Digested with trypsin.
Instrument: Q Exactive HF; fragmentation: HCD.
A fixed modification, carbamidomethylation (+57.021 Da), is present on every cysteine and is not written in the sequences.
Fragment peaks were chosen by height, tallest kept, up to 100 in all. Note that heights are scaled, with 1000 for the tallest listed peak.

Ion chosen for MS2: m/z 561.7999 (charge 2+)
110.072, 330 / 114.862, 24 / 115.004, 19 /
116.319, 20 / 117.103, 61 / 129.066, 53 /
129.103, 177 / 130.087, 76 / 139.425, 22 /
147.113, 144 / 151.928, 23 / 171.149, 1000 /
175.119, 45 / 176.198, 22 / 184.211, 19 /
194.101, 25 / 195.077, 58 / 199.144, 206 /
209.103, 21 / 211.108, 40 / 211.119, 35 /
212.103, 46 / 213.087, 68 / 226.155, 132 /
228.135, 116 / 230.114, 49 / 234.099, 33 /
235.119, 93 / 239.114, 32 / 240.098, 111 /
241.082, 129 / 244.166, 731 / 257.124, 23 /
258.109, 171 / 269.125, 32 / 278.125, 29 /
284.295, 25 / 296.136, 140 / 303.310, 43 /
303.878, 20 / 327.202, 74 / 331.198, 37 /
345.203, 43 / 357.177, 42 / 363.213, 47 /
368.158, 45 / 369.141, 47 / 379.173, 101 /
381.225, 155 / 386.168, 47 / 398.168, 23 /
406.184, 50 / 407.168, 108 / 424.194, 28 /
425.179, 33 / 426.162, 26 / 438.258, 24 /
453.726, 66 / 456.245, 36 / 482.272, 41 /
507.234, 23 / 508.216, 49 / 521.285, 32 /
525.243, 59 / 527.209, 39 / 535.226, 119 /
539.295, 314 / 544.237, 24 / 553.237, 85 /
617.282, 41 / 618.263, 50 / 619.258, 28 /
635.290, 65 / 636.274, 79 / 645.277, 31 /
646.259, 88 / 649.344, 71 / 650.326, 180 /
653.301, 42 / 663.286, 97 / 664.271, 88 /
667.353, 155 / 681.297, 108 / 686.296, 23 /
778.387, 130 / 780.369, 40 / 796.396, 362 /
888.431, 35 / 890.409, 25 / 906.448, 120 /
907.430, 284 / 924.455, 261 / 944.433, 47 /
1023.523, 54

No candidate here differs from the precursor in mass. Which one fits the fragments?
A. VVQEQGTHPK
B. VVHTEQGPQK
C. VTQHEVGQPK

Option A. Number of matched b and y ions: 12 for A, 4 for B and 3 for C.

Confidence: confident, 99%
Fragment matches: immonium H at 110.072, y1-H2O at 129.103, y1-NH3 at 130.087, y1 at 147.113, a2 at 171.149, b2 at 199.144, internal TH-CO at 211.119, y2-H2O at 226.155, internal VQ at 228.135, internal QE-CO at 230.114, internal HP at 235.119, internal TH at 239.114, internal QE-H2O at 240.098, y2 at 244.166, internal QE at 258.109, internal GTH-H2O at 278.125, internal GTH at 296.136, b3 at 327.202, internal VQE at 357.177, y3-H2O at 363.213, internal QEQ-H2O at 368.158, y3 at 381.225, internal QEQ at 386.168, internal QGTH at 424.194, y8-H2O²⁺ at 453.726, b4 at 456.245, y4 at 482.272, y5-H2O at 521.285, y5 at 539.295, y6-H2O at 649.344, y6-NH3 at 650.326, y6 at 667.353, y7-H2O at 778.387, y7 at 796.396, y8-H2O at 906.448, y8-NH3 at 907.430, y8 at 924.455, y9 at 1023.523